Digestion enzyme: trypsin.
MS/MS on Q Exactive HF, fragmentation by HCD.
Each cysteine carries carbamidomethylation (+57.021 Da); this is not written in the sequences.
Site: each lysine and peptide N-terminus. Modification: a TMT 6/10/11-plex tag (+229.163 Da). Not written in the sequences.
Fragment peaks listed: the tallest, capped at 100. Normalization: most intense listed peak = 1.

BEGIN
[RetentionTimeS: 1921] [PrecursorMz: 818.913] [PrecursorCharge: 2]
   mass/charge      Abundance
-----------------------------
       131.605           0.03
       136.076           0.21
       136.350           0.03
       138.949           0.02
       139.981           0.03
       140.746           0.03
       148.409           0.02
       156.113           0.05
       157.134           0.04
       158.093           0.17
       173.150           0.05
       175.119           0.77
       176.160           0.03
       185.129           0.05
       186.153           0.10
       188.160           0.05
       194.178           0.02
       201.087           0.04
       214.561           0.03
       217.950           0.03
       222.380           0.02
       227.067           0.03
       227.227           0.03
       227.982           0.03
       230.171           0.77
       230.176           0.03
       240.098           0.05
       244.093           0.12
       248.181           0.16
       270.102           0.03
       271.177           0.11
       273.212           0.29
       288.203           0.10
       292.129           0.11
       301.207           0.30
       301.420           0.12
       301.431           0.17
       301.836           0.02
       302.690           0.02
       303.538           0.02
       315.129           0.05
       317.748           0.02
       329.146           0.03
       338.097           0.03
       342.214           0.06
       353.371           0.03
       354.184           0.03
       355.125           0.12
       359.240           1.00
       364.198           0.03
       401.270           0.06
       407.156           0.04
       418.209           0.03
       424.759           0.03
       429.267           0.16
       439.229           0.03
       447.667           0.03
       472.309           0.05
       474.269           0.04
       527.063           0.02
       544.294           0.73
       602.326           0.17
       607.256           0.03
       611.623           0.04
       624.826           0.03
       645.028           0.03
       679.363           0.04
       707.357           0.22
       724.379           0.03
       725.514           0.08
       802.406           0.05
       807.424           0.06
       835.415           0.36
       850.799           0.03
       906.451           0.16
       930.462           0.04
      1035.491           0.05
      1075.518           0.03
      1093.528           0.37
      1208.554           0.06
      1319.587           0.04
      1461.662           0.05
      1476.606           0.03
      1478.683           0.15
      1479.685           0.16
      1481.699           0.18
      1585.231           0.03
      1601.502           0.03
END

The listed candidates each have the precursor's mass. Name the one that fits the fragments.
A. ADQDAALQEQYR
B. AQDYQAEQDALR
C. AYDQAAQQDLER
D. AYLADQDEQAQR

Choice B (AQDYQAEQDALR).

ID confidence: secure, 99%
Matched peaks: Imm-Y = 136.076; AL-CO internal = 157.134; y1-NH3 = 158.093; y1 = 175.119; AL internal = 185.129; AE internal = 201.087; intact tag = 230.171; QD internal = 244.093; y2-NH3 = 271.177; a1 = 273.212; y2 = 288.203; YQ internal = 292.129; b1 = 301.207; QDA internal = 315.129; QAE internal = 329.146; y3-NH3 = 342.214; y3 = 359.240; a2 = 401.270; QDY internal = 407.156; b2 = 429.267; y4 = 474.269; b3 = 544.294; y5 = 602.326; a4 = 679.363; b4 = 707.357; y7 = 802.406; a5 = 807.424; b5 = 835.415; b6 = 906.451; y8 = 930.462; b7 = 1035.491; y9-H2O = 1075.518; y9 = 1093.528; y10 = 1208.554; y11-NH3 = 1319.587